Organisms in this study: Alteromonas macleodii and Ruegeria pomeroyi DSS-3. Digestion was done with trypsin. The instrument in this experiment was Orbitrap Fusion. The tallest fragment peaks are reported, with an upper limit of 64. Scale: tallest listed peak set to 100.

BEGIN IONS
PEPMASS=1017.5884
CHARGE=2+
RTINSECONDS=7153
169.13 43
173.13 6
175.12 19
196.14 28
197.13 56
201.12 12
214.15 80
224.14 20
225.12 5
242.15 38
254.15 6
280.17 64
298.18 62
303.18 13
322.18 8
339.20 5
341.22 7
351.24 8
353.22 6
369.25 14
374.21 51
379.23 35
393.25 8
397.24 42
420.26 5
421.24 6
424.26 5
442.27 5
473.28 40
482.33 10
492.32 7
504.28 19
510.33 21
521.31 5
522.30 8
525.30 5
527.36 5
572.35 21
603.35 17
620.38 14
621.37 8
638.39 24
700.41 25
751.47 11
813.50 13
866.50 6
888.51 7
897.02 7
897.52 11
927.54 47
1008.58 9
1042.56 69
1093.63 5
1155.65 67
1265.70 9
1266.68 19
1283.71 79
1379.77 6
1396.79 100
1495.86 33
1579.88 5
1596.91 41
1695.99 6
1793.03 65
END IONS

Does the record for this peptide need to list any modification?
Negative.

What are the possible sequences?
QIPVTVLQLDNLQVVAQR
Match confidence: confident
Other contenders: none in contention

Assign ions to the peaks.
m/z 169.13: int PV-28
m/z 173.13: int VT-28
m/z 175.12: y1
m/z 197.13: int PV
m/z 201.12: int VT
m/z 214.15: a2
m/z 224.14: b2-18
m/z 225.12: b2-17
m/z 242.15: b2
m/z 280.17: int PVT-18
m/z 298.18: int PVT
m/z 303.18: y2
m/z 322.18: b3-17
m/z 339.20: b3
m/z 341.22: int VLQ
m/z 374.21: y3
m/z 397.24: int PVTV
m/z 420.26: b4-18
m/z 421.24: b4-17
m/z 442.27: int TVLQ
m/z 473.28: y4
m/z 510.33: int PVTVL
m/z 521.31: b5-18
m/z 522.30: b5-17
m/z 572.35: y5
m/z 620.38: b6-18
m/z 638.39: b6
m/z 700.41: y6
m/z 751.47: b7
m/z 813.50: y7
m/z 888.51: y16-17^2+
m/z 897.02: y16^2+
m/z 897.52: y16^2+ isotope
m/z 927.54: y8
m/z 1008.58: parent-18^2+
m/z 1042.56: y9
m/z 1155.65: y10
m/z 1265.70: y11-18
m/z 1266.68: y11-17
m/z 1283.71: y11
m/z 1379.77: y12-17
m/z 1396.79: y12
m/z 1495.86: y13
m/z 1579.88: y14-17
m/z 1596.91: y14
m/z 1695.99: y15
m/z 1793.03: y16

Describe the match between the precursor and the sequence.
The theoretical value, m/z 1017.5889, yields a relative error of -0.5 ppm.

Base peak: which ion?
The peak at m/z 1396.79 is the ion y12, which here means the last 12 residues (LQLDNLQVVAQR), charge 1+.

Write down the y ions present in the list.
y1, y2, y3, y4, y5, y6, y7, y8, y9, y10, y11, y12, y13, y14, y15 and y16.